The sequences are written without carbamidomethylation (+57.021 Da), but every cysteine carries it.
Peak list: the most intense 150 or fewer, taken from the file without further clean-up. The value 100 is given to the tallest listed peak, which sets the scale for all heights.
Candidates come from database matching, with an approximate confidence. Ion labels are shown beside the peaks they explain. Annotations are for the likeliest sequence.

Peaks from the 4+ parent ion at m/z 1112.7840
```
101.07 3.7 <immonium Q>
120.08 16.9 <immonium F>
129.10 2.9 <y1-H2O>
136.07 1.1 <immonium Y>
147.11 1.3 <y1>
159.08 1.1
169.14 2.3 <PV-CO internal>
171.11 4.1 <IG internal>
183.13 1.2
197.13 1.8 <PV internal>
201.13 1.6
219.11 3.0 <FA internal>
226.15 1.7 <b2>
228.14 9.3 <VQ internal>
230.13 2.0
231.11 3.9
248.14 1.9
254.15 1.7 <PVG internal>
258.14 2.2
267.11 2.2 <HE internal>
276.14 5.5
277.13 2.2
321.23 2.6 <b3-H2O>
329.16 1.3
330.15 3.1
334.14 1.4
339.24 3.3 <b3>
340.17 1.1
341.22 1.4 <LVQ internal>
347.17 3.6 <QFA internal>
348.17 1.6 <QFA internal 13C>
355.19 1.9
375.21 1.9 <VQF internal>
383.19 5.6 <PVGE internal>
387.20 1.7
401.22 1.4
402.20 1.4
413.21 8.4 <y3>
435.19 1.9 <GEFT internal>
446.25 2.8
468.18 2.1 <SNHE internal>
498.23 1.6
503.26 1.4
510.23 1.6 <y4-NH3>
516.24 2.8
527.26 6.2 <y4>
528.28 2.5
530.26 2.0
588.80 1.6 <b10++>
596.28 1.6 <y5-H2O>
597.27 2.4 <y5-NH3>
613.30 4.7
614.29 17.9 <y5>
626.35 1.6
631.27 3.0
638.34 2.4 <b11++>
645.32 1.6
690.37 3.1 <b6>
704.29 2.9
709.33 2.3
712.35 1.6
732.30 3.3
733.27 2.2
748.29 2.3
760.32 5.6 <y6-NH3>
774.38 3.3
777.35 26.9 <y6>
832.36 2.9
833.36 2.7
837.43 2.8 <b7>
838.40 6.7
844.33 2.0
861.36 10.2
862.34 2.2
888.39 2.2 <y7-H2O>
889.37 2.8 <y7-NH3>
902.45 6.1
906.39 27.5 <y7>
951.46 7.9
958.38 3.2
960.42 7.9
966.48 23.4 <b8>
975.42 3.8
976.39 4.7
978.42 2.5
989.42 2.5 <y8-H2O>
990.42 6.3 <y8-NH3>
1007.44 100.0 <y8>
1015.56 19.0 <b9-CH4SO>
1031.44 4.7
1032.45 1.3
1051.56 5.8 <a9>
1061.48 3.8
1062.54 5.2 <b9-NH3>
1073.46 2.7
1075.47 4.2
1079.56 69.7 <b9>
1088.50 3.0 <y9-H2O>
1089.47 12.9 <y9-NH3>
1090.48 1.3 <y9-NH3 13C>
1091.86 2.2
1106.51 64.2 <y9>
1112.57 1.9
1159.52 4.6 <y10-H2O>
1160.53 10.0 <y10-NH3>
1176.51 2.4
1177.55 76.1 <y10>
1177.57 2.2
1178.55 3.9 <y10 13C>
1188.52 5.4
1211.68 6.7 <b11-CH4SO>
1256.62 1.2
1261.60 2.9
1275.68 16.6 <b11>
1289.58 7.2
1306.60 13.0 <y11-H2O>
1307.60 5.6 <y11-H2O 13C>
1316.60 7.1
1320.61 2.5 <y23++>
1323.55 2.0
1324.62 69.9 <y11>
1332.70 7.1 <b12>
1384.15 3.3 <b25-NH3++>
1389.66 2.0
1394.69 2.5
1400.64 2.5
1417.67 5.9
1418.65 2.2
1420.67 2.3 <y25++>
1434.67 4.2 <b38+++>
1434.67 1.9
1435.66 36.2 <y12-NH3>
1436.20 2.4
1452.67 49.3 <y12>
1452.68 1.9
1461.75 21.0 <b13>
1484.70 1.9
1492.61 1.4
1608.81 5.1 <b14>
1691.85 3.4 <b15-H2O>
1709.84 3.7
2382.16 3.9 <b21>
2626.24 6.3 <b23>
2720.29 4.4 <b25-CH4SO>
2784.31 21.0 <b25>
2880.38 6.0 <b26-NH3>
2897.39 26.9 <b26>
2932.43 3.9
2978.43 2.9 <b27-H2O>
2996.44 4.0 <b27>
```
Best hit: KPIGM[+15.9949]FFELPVGEFTVNNKGCEDTGLVQFAVTEYSNHEK
Certainty: 99%
Molecular formula: C199H299N49O63S2
Calculated mass: 4447.1141 Da
Share of listed intensity explained: 80%
Bonds covered: 27 of 38
Source protein: Dimeric phloem specific lectin PP2 (E5676_scaffold302G00020, A0A5D3CK31)
Position in protein: 168-206
Species: Cucumis melo
Precursor neutral mass: 4447.107 Da
Order taken from the database: K1-P2, G4-F6, T15-V16, N17-C21, E22-D23, T24-G25, H37-E38

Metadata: The specimen is from Cucumis melo var. momordica. Sample conditions: material: phloem sap extracellular vesicles. The sample was digested using trypsin. The mass spectrometer used for acquisition was TripleTOF 5600.